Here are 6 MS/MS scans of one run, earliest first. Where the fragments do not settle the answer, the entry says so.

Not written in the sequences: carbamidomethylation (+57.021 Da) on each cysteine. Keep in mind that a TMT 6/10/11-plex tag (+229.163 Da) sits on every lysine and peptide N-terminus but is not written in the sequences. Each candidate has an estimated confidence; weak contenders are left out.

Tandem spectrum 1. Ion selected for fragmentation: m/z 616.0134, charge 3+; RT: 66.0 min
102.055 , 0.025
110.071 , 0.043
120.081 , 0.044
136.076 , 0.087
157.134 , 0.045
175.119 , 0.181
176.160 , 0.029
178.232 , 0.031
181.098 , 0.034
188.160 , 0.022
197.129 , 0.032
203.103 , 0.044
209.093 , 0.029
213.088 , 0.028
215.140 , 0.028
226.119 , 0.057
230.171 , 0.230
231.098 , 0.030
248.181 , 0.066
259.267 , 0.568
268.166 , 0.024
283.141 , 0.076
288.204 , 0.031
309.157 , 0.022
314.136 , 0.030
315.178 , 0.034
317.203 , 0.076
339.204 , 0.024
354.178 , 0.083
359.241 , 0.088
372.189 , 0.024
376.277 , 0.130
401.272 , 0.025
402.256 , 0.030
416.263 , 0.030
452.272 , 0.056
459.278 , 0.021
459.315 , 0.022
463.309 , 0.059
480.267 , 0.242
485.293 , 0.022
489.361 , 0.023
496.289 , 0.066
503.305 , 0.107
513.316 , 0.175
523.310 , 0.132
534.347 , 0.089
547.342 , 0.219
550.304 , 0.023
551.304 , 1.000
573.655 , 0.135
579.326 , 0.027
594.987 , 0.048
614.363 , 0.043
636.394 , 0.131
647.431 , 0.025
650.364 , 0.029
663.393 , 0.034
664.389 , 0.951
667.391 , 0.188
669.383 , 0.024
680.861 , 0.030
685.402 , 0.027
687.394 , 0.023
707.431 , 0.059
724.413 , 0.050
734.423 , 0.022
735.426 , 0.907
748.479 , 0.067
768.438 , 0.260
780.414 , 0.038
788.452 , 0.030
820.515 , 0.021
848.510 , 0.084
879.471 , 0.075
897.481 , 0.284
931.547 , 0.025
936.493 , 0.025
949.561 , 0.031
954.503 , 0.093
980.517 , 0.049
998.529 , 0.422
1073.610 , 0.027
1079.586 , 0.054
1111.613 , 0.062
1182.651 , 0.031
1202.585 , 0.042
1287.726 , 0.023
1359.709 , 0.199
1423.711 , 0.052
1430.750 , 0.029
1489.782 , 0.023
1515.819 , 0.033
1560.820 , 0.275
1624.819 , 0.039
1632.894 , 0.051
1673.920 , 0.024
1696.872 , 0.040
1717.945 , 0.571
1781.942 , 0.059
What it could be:
- SYAIAITETAT(-h2o)PQLR: 0.60
- SYAIAITET(-h2o)ATPQLR: 0.25
Fragment assignments for the leading candidate: 175.119: y1 +R, 288.204: y2 +L, 416.263: y3 +Q, 513.316: y4 +P, 667.391: y6 +AT(-h2o), 768.438: y7 +T, 897.481: y8 +E, 998.529: y9 +T, 1111.613: y10 +I, 1182.651: y11 +A, 317.203: b1 +S, 480.267: b2 +Y, 551.304: b3 +A, 664.389: b4 +I, 735.426: b5 +A, 848.510: b6 +I, 949.561: b7 +T, 496.289: y4-NH3, 579.326: y5-NH3, 650.364: y6-NH3, 879.471: y8-H2O, 980.517: y9-H2O, 931.547: b7-H2O, 452.272: a2, 523.310: a3, 636.394: a4, 707.431: a5, 820.515: a6, 181.098: int T(-h2o)P, 197.129: int IT-H2O, 203.103: int TE-CO, 213.088: int TE-H2O, 215.140: int IT, 226.119: int PQ, 231.098: int TE, 309.157: int T(-h2o)PQ, 339.204: int PQL, 102.055: imm E, 136.076: imm Y, 230.171: whole tag

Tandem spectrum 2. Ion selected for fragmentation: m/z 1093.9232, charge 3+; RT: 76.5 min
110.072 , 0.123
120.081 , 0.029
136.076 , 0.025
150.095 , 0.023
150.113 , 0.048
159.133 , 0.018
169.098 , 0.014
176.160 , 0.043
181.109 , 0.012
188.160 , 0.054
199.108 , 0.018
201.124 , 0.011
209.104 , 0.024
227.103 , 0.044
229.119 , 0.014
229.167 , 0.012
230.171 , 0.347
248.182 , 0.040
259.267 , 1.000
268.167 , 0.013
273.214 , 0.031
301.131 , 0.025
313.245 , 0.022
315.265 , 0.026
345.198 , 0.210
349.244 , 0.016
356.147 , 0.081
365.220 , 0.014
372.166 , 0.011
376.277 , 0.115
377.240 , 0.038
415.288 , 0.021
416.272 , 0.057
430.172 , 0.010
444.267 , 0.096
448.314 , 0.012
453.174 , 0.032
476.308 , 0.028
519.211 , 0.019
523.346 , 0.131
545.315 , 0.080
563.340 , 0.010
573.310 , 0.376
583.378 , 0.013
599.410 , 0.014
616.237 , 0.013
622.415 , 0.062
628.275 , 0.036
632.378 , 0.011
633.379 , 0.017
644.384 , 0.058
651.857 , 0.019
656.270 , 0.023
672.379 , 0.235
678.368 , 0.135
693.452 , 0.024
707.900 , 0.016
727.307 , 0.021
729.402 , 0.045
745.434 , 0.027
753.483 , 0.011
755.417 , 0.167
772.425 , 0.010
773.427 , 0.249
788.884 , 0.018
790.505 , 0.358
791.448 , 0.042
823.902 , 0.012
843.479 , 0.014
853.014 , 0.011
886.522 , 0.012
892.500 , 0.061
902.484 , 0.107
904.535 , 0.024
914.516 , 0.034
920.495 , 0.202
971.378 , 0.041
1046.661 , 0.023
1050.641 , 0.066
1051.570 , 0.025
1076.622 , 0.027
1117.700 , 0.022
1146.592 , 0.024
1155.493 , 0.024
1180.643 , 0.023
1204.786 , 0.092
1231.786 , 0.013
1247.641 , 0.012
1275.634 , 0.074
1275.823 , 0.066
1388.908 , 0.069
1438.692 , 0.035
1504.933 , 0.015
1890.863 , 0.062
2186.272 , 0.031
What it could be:
- DVEVTFPEEYHAEDLAGKPAVFK picked at isotope +1: 0.99
Mods: only the fixed ones; Calculated mass: 3277.7479 Da; Stretches of unproven order: P7-E8, H11-A12, E13-D14, G17-K18
Fragment assignments: 376.277: y1 +K, 523.346: y2 +F, 622.415: y3 +V, 693.452: y4 +A, 790.505: y5 +P, 1204.786: y7 +GK, 1275.823: y8 +A, 1388.908: y9 +L, 345.198: b1 +D, 444.267: b2 +V, 573.310: b3 +E, 672.379: b4 +V, 773.427: b5 +T, 920.495: b6 +F, 1146.592: b8 +PE, 1275.634: b9 +E, 1438.692: b10 +Y, 823.902: b12 2+ +HA, 1890.863: b14 +ED, 755.417: b5-H2O, 902.484: b6-H2O, 416.272: a2, 545.315: a3, 644.384: a4, 745.434: a5, 892.500: a6, 1247.641: a9, 169.098: int PA, 181.109: int HA-CO, 199.108: int PE-CO, 201.124: int VT, 209.104: int HA, 227.103: int PE, 229.119: int VE, 268.167: int PAV, 301.131: int YH, 356.147: int PEE, 372.166: int YHA, 415.288: int GK, 430.172: int EYH, 453.174: int HAED, 519.211: int PEEY, 583.378: int AGKP, 599.410: int LAGK, 656.270: int PEEYH, 727.307: int PEEYHA, 110.072: imm H, 120.081: imm F, 136.076: imm Y, 230.171: whole tag

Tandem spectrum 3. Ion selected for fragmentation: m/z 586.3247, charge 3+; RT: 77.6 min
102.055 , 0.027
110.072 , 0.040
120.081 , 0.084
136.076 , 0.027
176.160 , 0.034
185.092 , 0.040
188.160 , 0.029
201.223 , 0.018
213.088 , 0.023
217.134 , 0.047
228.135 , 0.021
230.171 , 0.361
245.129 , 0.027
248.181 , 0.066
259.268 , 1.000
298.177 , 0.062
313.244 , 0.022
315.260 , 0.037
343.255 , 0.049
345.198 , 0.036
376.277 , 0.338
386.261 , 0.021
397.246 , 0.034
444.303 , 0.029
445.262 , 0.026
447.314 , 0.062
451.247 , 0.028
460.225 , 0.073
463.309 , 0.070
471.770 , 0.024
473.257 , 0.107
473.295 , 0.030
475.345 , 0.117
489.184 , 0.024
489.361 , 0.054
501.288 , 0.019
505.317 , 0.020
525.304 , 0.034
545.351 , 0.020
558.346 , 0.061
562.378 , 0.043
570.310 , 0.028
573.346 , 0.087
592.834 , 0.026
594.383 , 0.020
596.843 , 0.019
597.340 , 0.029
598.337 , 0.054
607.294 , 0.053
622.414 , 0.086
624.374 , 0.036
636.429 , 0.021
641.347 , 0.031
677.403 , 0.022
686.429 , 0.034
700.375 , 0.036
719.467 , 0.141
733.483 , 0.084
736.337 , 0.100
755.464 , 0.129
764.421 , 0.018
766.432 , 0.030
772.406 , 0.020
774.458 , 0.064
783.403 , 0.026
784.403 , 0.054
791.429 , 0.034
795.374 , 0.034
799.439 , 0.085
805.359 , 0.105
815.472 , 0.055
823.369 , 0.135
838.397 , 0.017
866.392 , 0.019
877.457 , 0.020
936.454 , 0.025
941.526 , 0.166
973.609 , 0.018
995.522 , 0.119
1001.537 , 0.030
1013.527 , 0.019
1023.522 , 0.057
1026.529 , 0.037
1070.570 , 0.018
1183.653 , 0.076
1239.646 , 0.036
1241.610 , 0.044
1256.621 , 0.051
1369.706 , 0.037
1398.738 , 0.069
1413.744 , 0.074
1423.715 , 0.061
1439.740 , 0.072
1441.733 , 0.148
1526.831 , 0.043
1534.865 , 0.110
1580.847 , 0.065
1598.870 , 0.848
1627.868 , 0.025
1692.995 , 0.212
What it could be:
- DDFESITPFVK picked at isotope +1: 0.99
Mods: only the fixed ones; Calculated mass: 1754.9496 Da; Stretches of unproven order: none
Fragment assignments: 376.277: y1 +K, 475.345: y2 +V, 622.414: y3 +F, 719.467: y4 +P, 345.198: b1 +D, 460.225: b2 +D, 607.294: b3 +F, 736.337: b4 +E, 823.369: b5 +S, 936.454: b6 +I, 805.359: b5-H2O, 795.374: a5, 102.055: imm E, 120.081: imm F, 230.171: whole tag

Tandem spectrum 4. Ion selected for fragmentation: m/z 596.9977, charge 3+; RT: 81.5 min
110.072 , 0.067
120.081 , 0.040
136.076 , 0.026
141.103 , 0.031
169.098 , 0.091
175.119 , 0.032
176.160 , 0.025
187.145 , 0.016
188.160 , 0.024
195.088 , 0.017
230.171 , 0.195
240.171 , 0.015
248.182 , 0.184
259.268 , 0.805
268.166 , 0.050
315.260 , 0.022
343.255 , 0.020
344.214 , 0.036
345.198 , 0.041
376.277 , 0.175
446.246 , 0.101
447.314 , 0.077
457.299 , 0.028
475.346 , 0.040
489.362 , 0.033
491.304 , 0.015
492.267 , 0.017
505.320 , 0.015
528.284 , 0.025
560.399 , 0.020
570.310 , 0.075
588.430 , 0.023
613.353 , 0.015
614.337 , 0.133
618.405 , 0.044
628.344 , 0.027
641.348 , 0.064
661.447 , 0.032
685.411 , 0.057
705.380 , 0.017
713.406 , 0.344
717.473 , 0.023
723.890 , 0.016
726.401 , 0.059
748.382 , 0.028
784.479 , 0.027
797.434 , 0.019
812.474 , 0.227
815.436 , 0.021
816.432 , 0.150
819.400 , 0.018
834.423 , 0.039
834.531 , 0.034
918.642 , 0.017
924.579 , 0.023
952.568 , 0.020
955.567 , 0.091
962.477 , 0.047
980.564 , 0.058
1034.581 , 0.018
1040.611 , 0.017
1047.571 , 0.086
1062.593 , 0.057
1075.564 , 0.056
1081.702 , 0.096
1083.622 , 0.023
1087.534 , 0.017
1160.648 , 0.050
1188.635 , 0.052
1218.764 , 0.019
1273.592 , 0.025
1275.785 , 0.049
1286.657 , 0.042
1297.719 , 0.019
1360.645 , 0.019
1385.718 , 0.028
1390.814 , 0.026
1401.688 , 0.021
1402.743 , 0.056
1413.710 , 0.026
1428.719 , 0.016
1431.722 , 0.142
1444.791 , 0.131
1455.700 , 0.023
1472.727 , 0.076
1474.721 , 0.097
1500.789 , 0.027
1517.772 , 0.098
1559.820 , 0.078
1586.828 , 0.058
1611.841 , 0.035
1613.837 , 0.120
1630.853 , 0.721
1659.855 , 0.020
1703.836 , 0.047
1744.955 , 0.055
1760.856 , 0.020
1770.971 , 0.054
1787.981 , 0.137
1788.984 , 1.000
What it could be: none found

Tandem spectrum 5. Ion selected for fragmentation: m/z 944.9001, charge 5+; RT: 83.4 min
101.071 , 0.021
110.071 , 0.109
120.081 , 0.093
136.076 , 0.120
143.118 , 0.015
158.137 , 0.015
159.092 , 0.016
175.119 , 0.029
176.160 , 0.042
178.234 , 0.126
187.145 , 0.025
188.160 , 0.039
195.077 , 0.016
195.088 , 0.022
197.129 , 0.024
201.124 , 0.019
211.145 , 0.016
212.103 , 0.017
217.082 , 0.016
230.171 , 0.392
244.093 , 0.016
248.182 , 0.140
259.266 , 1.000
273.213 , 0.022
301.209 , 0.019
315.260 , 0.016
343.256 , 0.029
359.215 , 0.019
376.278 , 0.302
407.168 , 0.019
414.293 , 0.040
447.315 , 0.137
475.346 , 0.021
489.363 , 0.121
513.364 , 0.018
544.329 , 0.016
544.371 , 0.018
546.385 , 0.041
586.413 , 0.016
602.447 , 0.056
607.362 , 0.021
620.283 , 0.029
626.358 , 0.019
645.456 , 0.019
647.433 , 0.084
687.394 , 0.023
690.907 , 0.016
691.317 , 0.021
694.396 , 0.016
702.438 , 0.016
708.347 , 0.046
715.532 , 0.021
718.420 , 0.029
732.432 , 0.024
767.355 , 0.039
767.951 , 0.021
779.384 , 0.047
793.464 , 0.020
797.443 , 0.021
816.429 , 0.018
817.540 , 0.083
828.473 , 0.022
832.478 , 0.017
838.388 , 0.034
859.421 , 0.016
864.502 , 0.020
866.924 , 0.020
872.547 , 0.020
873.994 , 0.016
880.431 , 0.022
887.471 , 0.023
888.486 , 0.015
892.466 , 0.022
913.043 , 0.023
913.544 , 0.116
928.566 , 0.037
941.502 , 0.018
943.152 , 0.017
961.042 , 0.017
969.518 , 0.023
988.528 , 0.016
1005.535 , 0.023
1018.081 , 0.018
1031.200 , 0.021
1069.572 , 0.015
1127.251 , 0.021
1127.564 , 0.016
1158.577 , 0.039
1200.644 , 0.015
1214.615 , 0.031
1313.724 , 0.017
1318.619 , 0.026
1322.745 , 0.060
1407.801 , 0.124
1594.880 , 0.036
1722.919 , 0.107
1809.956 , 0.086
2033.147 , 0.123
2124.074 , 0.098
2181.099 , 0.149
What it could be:
- ALGSEEAYKWESAGADGYTIEPCEKDSVGTDIILK picked at isotope +1: 0.99
Mods: only the fixed ones; Calculated mass: 4718.4448 Da; Stretches of unproven order: G3-E5, Y8-K9, A13-G14, A15-D16, Y18-E21, P22-D31
Fragment assignments: 376.278: y1 +K, 489.363: y2 +L, 602.447: y3 +I, 715.532: y4 +I, 2033.147: y14, 301.209: b1 +A, 414.293: b2 +L, 687.394: b5 +GSE, 816.429: b6 +E, 887.471: b7 +A, 1407.801: b9 +YK, 797.443: b10 2+ +W, 1722.919: b11 +E, 1809.956: b12 +S, 969.518: b14 2+ +AG, 2124.074: b16 +AD, 2181.099: b17 +G, 273.213: a1, 244.093: int GAD, 859.421: int PCEKD, 136.076: imm Y, 159.092: imm W, 230.171: whole tag

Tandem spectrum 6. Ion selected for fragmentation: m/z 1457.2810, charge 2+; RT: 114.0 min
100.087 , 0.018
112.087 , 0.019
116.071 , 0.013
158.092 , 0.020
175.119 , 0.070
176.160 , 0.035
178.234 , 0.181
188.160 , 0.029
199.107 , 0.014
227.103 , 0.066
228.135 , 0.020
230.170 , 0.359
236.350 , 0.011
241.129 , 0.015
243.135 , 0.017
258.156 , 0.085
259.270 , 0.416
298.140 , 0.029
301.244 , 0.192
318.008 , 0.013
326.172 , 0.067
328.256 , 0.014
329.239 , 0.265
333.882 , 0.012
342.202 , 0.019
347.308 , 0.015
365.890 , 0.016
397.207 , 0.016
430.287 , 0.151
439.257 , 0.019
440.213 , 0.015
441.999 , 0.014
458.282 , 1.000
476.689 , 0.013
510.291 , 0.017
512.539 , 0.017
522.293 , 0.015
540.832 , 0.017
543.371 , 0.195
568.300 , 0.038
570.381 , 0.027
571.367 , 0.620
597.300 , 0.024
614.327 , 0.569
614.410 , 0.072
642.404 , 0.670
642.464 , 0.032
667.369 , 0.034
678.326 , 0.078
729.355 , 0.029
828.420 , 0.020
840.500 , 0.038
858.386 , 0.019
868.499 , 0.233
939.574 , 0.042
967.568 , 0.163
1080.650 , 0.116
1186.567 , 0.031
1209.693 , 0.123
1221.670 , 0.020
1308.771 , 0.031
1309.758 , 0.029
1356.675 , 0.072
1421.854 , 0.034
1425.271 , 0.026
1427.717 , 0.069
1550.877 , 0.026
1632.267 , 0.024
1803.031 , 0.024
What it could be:
- VEIAPEVIEVIAGIAASEVDGVAEM(ox)R picked at isotope +1: 0.90
Mods: oxidation on M25; Calculated mass: 2911.5415 Da; Stretches of unproven order: P5-E6, A12-D20, G21-M25
Fragment assignments: 175.119: y1 +R, 678.326: y6, 329.239: b1 +V, 458.282: b2 +E, 571.367: b3 +I, 642.404: b4 +A, 868.499: b6 +PE, 967.568: b7 +V, 1080.650: b8 +I, 1209.693: b9 +E, 1308.771: b10 +V, 1421.854: b11 +I, 158.092: y1-NH3, 258.156: y2-CH4SO, 614.327: y6-CH4SO, 729.355: y7-CH4SO, 828.420: y8-CH4SO, 1186.567: y12-CH4SO, 1356.675: y14-CH4SO, 1427.717: y15-CH4SO, 301.244: a1, 430.287: a2, 543.371: a3, 614.410: a4, 840.500: a6, 939.574: a7, 199.107: int PE-CO, 227.103: int PE, 228.135: int GVA, 243.135: int EI, 298.140: int APE, 326.172: int PEV, 342.202: int EVI, 397.207: int APEV, 439.257: int PEVI, 568.300: int PEVIE, 667.369: int PEVIEV, 112.087: imm R-NH3, 230.170: whole tag

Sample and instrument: Organism of origin: Bacillus subtilis PY79. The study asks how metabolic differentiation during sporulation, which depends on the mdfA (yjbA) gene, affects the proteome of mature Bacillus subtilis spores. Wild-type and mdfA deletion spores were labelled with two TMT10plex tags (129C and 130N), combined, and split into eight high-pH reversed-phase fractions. Experimental condition: strain: PY79; material: mature spores; extract: high pH reversed-phase peptide fraction; fraction: 4. Peptides were generated by digestion with trypsin. Acquisition was done on Orbitrap Fusion.